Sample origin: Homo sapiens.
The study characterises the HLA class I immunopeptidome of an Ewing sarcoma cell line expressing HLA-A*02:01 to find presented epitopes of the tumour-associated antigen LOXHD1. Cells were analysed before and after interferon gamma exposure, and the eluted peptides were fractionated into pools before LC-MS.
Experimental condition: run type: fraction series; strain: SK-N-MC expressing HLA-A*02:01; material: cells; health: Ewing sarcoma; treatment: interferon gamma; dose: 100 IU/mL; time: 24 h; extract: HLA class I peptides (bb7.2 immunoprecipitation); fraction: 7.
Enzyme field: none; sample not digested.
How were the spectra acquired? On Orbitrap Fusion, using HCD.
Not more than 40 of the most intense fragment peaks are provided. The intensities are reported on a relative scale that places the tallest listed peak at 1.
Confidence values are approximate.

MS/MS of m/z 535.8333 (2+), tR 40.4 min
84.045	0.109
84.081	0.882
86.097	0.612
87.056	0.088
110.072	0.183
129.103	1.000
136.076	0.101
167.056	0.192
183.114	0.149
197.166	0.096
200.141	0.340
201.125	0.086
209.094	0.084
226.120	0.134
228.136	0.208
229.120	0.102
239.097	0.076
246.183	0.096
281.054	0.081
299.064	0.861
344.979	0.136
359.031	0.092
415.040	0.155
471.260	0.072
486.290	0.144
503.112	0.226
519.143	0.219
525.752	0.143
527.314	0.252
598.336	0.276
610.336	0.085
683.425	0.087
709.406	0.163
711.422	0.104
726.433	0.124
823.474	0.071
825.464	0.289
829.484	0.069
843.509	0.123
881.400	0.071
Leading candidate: unknown
Neutral mass: 1069.652 Da